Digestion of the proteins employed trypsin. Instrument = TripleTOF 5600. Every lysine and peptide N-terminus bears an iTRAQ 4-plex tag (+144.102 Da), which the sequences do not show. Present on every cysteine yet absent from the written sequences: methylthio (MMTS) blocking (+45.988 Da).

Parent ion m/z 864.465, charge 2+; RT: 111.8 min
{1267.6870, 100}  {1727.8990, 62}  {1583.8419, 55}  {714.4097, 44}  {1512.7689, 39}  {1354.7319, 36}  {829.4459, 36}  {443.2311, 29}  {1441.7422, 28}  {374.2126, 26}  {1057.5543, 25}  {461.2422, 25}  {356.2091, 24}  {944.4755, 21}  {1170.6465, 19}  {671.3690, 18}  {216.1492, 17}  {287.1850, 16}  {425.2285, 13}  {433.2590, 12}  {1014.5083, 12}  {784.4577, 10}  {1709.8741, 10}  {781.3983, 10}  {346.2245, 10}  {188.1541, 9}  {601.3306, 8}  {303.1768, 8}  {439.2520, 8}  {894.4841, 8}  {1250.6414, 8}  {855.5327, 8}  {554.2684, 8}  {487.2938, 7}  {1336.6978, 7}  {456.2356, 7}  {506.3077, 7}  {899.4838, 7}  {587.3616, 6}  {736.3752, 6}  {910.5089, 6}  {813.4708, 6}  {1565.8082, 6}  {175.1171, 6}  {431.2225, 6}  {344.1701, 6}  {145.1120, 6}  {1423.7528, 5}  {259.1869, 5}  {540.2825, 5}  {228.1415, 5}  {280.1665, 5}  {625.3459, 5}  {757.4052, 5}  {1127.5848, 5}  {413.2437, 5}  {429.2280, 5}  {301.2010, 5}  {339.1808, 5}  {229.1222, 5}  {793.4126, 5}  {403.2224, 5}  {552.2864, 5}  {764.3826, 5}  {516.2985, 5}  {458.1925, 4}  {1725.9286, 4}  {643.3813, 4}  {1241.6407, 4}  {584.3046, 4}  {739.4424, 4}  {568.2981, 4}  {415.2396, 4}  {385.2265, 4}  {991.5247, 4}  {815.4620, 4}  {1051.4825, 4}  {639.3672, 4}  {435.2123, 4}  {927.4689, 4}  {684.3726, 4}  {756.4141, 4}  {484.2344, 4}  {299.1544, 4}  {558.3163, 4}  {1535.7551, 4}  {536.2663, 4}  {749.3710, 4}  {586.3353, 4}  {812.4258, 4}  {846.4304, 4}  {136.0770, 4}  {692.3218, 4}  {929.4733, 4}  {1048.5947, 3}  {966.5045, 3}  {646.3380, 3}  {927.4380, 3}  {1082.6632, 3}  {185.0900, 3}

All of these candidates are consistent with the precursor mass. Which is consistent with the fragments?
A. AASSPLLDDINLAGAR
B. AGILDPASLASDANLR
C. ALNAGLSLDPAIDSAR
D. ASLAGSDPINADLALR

The answer is AASSPLLDDINLAGAR, option A.

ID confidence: almost certain, 99%
Assignments: 175.1171 (y(1)) | 185.0900 (int SP) | 188.1541 (a(1)) | 216.1492 (b(1)) | 228.1415 (y(2)-H2O) | 259.1869 (a(2)) | 287.1850 (b(2)) | 303.1768 (y(3)) | 346.2245 (a(3)) | 356.2091 (b(3)-H2O) | 374.2126 (b(3)) | 439.2520 (int PLLD) | 443.2311 (b(4)-H2O) | 461.2422 (b(4)) | 487.2938 (y(5)) | 540.2825 (b(5)-H2O) | 584.3046 (y(6)-NH3) | 601.3306 (y(6)) | 625.3459 (y(12)-H2O²⁺) | 643.3813 (a(6)) | 671.3690 (b(6)) | 714.4097 (y(7)) | 784.4577 (b(7)) | 812.4258 (y(8)-NH3) | 829.4459 (y(8)) | 899.4838 (b(8)) | 927.4380 (y(9)-NH3) | 944.4755 (y(9)) | 1014.5083 (b(9)) | 1057.5543 (y(10)) | 1127.5848 (b(10)) | 1170.6465 (y(11)) | 1241.6407 (b(11)) | 1250.6414 (y(12)-NH3) | 1267.6870 (y(12)) | 1336.6978 (b(12)-H2O) | 1354.7319 (b(12)) | 1423.7528 (y(14)-H2O) | 1441.7422 (y(14)) | 1512.7689 (y(15))